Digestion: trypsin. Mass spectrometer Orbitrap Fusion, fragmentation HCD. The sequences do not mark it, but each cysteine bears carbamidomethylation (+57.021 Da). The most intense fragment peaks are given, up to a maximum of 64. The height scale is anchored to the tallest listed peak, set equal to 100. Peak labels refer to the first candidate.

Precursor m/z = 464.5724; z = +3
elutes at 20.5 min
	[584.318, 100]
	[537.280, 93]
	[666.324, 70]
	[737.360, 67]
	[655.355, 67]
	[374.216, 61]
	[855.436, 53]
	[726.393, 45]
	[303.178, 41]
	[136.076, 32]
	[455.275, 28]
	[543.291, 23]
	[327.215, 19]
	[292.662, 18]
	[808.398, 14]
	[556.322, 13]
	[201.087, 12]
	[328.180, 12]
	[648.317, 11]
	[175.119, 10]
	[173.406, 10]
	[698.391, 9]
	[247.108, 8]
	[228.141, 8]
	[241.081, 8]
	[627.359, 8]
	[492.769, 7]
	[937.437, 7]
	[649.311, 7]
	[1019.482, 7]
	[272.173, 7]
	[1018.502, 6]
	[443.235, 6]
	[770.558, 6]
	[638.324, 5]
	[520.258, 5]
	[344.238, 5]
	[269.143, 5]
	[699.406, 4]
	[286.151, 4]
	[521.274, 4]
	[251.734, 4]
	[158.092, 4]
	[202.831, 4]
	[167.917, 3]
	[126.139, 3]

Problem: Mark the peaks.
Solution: 136.076 -> immonium Y, 158.092 -> y1-17, 175.119 -> y1, 201.087 -> internal EA, 269.143 -> y5^2+, 286.151 -> y3-17, 292.662 -> b5^2+, 303.178 -> y3, 327.215 -> b3, 328.180 -> b6^2+, 374.216 -> y4, 455.275 -> b4, 520.258 -> y5-17, 537.280 -> y5, 556.322 -> a5, 584.318 -> b5, 627.359 -> a6, 638.324 -> b6-17, 648.317 -> y6-18, 655.355 -> b6, 666.324 -> y6, 726.393 -> b7, 737.360 -> y7, 808.398 -> y8, 855.436 -> b8, 937.437 -> y9, 1018.502 -> b9

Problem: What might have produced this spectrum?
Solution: RAVQEAAEYAGAR
Posterior probability: 99%
Not ruled out: none in contention

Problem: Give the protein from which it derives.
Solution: Cell shape-determining protein MreB (mreB1, A0A0D8FY42), residues 118 to 130.